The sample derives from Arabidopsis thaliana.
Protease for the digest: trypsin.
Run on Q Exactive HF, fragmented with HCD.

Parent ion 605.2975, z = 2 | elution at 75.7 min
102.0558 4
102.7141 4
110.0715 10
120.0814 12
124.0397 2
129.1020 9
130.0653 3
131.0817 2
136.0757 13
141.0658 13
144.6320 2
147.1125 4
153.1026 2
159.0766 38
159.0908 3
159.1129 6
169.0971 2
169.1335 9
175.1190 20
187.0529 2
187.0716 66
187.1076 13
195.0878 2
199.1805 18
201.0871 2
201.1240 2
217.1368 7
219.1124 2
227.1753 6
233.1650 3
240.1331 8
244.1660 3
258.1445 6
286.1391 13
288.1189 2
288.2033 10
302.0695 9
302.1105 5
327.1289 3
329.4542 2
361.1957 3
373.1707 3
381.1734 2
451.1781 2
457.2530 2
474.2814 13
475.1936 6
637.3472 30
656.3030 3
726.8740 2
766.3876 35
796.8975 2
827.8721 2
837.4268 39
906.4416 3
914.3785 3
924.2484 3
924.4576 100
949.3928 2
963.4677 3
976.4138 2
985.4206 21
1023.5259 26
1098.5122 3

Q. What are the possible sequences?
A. GEVSAEYWLR
Match probability: 0.99

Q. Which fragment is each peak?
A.
  175.12 y1
  288.20 y2
  474.28 y3
  637.35 y4
  766.39 y5
  837.43 y6
  924.46 y7
  1023.53 y8
  187.07 b2
  286.14 b3
  373.17 b4
  457.25 y3-17
  906.44 y7-18
  159.08 a2
  258.14 a3
  159.11 int(VS-28)
  169.10 int(VS-18)
  187.11 int(VS)
  201.09 int(AE)
  288.12 int(SAE)
  102.06 immonium E
  136.08 immonium Y
  159.09 immonium W